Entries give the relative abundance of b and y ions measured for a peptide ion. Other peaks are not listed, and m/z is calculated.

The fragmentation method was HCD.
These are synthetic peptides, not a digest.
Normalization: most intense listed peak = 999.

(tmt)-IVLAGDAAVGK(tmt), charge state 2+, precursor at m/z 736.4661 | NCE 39
x=343.254 y=999 (b(1)+) / x=376.276 y=190 (y(1)+) / x=433.297 y=569 (y(2)+) / x=442.323 y=719 (b(2)+) / x=532.366 y=210 (y(3)+) / x=555.407 y=330 (b(3)+) /
x=603.403 y=120 (y(4)+) / x=626.444 y=150 (b(4)+) / x=674.440 y=240 (y(5)+) / x=683.465 y=40 (b(5)+) / x=789.467 y=30 (y(6)+) / x=798.492 y=190 (b(6)+) /
x=846.488 y=140 (y(7)+) / x=869.529 y=90 (b(7)+) / x=917.525 y=120 (y(8)+) / x=940.567 y=90 (b(8)+) / x=1030.609 y=100 (y(9)+) / x=1039.635 y=40 (b(9)+) /
x=1129.678 y=80 (y(10)+)

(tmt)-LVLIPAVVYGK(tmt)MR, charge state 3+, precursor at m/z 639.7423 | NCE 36
x=175.119 y=210 (y(1)+) / x=343.254 y=410 (b(1)+) / x=360.723 y=20 (y(4)++) / x=442.255 y=80 (y(5)++) / x=442.323 y=350 (b(2)+) / x=491.789 y=90 (y(6)++) /
x=541.323 y=70 (y(7)++) / x=555.407 y=649 (b(3)+) / x=625.368 y=999 (y(9)++) / x=668.491 y=859 (b(4)+) / x=681.910 y=220 (y(10)++) / x=720.439 y=160 (y(4)+) /
x=738.452 y=170 (y(11)++) / x=787.986 y=230 (y(12)++) / x=806.534 y=30 (b(11)++) / x=836.581 y=220 (b(6)+) / x=872.054 y=70 (b(12)++) / x=883.502 y=210 (y(5)+) /
x=935.649 y=90 (b(7)+) / x=982.571 y=150 (y(6)+) / x=1034.718 y=20 (b(8)+) / x=1081.639 y=50 (y(7)+) / x=1152.676 y=50 (y(8)+) / x=1249.729 y=410 (y(9)+)

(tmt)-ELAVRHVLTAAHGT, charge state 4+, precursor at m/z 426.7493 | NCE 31
x=120.066 y=70 (y(1)+) / x=177.087 y=20 (y(2)+) / x=279.138 y=20 (y(6)++) / x=312.526 y=90 (b(6)+++) / x=314.146 y=170 (y(3)+) / x=345.548 y=30 (b(7)+++) /
x=359.213 y=60 (b(1)+) / x=385.183 y=60 (y(4)+) / x=399.755 y=250 (b(5)++) / x=416.926 y=20 (b(9)+++) / x=440.605 y=20 (b(10)+++) / x=456.220 y=120 (y(5)+) /
x=468.285 y=999 (b(6)++) / x=472.297 y=50 (b(2)+) / x=517.819 y=749 (b(7)++) / x=528.977 y=20 (b(13)+++) / x=543.334 y=50 (b(3)+) / x=557.268 y=290 (y(6)+) /
x=574.361 y=110 (b(8)++) / x=581.328 y=10 (y(11)++) / x=624.885 y=50 (b(9)++) / x=660.404 y=110 (b(10)++) / x=670.352 y=40 (y(7)+) / x=695.922 y=50 (b(11)++) /
x=798.503 y=50 (b(5)+) / x=935.562 y=20 (b(6)+)

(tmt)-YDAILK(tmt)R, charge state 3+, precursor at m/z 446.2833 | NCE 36
x=175.119 y=539 (y(1)+) / x=266.692 y=30 (y(2)++) / x=323.234 y=50 (y(3)++) / x=379.776 y=30 (y(4)++) / x=393.234 y=100 (b(1)+) / x=415.295 y=999 (y(5)++) /
x=472.808 y=120 (y(6)++) / x=508.260 y=829 (b(2)+) / x=532.377 y=20 (y(2)+) / x=579.298 y=629 (b(3)+) / x=581.865 y=340 (b(6)++) / x=645.461 y=30 (y(3)+) /
x=692.382 y=310 (b(4)+) / x=758.545 y=10 (y(4)+) / x=805.466 y=90 (b(5)+) / x=829.582 y=20 (y(5)+) / x=944.609 y=40 (y(6)+)

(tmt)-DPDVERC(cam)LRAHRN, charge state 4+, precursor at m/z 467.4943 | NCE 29
x=133.061 y=20 (y(1)+) / x=249.133 y=10 (y(4)++) / x=289.162 y=10 (y(2)+) / x=345.197 y=649 (b(1)+) / x=361.530 y=70 (y(8)+++) / x=383.725 y=10 (y(6)++) /
x=404.544 y=10 (y(9)+++) / x=426.221 y=60 (y(3)+) / x=437.567 y=999 (y(10)+++) / x=442.250 y=60 (b(2)+) / x=457.573 y=50 (b(9)+++) / x=463.741 y=509 (y(7)++) /
x=471.248 y=20 (b(6)++) / x=475.909 y=10 (y(11)+++) / x=497.258 y=80 (y(4)+) / x=508.260 y=889 (y(12)+++) / x=526.938 y=90 (b(11)+++) / x=541.791 y=10 (y(8)++) /
x=551.263 y=20 (b(7)++) / x=557.277 y=539 (b(3)+) / x=656.345 y=30 (b(4)+) / x=785.388 y=10 (b(5)+)

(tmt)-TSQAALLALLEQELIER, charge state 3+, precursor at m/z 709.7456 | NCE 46
x=175.119 y=260 (y(1)+) / x=304.162 y=90 (y(2)+) / x=331.218 y=40 (b(1)+) / x=417.246 y=90 (y(3)+) / x=418.250 y=70 (b(2)+) / x=530.330 y=110 (y(4)+) /
x=546.308 y=290 (b(3)+) / x=617.346 y=569 (b(4)+) / x=659.372 y=60 (y(5)+) / x=688.383 y=999 (b(5)+) / x=787.431 y=100 (y(6)+) / x=801.467 y=629 (b(6)+) /
x=914.551 y=110 (b(7)+) / x=916.473 y=120 (y(7)+) / x=985.588 y=90 (b(8)+) / x=1029.557 y=100 (y(8)+) / x=1098.672 y=10 (b(9)+) / x=1142.642 y=40 (y(9)+) /
x=1213.679 y=40 (y(10)+) / x=1326.763 y=10 (y(11)+)

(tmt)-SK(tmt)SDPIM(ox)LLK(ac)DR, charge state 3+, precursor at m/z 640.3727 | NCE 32
x=175.119 y=50 (y(1)+) / x=438.763 y=999 (b(4)++) / x=543.832 y=30 (b(6)++) / x=573.336 y=10 (y(4)+) / x=617.349 y=20 (b(7)++) / x=673.891 y=10 (b(8)++) /
x=686.420 y=10 (y(5)+) / x=833.455 y=10 (y(6)+) / x=873.000 y=10 (b(11)++) / x=876.519 y=10 (b(4)+) / x=1043.592 y=60 (y(8)+)